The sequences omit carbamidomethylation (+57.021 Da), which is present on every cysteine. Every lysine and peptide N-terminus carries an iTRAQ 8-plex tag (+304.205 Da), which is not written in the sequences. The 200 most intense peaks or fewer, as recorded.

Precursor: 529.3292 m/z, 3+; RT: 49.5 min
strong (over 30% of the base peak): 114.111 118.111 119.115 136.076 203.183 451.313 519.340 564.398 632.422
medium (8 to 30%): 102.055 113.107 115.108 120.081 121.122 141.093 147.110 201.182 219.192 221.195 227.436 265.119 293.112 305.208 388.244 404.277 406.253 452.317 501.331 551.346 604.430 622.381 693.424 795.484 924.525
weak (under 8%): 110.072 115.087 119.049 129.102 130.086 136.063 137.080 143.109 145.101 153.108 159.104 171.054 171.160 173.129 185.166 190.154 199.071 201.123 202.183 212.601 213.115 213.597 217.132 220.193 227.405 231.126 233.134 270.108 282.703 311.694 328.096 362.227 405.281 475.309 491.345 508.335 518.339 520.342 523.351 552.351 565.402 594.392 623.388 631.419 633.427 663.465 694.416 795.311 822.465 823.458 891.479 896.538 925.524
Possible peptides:
  VFAAESIIK | secure
Mods: only the fixed ones
Calculated mass: 1584.9701 Da
Bonds covered: 7 of 8
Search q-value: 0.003
Order not shown by the fragments: S6-I7
Annotation: 451.313 y1 | 564.398 y2 | 282.703 y2^2 | 404.277 b1 | 551.346 b2 | 622.381 b3 | 693.424 b4 | 822.465 b5 | 891.479 b6-H2O | 523.351 a2 | 594.392 a3 | 102.055 immonium E | 305.208 tag ion | 113.107 reporter | 114.111 reporter | 115.108 reporter | 118.111 reporter | 119.115 reporter | 121.122 reporter | 405.281 b1 M+1 | 452.317 y1 M+1 | 552.351 b2 M+1 | 565.402 y2 M+1 | 623.388 b3 M+1

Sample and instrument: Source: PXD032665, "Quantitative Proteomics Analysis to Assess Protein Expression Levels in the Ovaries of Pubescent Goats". The sample is from Capra hircus. Recorded for this sample: strain: Anhui white goat; material: ovary; itraq mix: prepubertal and pubertal ovaries. The peptides come from proteins digested with trypsin. Instrument used: Q Exactive HF.